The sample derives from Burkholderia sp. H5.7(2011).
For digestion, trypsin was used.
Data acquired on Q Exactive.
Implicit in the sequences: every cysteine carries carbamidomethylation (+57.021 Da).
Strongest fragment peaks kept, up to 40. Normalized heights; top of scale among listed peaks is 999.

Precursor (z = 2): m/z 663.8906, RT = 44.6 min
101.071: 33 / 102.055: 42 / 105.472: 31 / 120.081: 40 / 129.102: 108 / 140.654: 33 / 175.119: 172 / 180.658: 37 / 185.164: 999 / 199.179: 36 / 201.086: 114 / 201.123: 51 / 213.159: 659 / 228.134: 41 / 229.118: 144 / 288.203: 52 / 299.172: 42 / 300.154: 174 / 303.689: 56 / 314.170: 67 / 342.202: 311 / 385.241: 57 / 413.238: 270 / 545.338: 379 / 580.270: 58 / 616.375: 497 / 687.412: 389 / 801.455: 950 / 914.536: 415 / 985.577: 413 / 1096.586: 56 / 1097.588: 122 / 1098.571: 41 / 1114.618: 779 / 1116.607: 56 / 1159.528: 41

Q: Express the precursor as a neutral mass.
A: With 1.00728 as the proton mass, (m/z − 1.00728) × 2 = 1325.767 Da.

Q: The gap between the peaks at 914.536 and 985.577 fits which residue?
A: Subtraction gives 71.041, which matches the residue mass of alanine (A) (71.037).

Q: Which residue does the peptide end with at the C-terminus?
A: Arginine, written R.

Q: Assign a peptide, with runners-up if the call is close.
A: IVEALNAAGSLLR - very high

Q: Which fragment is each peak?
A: {"y1": 175.119, "y2": 288.203, "y5": 545.338, "y6": 616.375, "y7": 687.412, "y8": 801.455, "y9": 914.536, "y10": 985.577, "y11": 1114.618, "b2": 213.159, "b3": 342.202, "b4": 413.238, "y11-NH3": 1097.588, "a2": 185.164, "a4": 385.241, "int(EA)": 201.086, "int(SL)": 201.123, "int(LN)": 228.134, "int(VE)": 229.118, "int(ALN)": 299.172, "int(VEA)": 300.154, "int(EAL)": 314.170, "E immonium": 102.055}

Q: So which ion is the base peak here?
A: The peak at m/z 185.164 is a2: the first 2 residues (IV), charge 1+, minus CO.

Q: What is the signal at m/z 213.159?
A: The ion b2 accounts for m/z 213.159: the first 2 residues (IV), charge 1+.

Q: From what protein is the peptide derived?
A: Isoleucine--tRNA ligase (ileS, A0A2S8J180, Burkholderia cepacia), residues 396 to 408.

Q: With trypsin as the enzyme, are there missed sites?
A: Zero.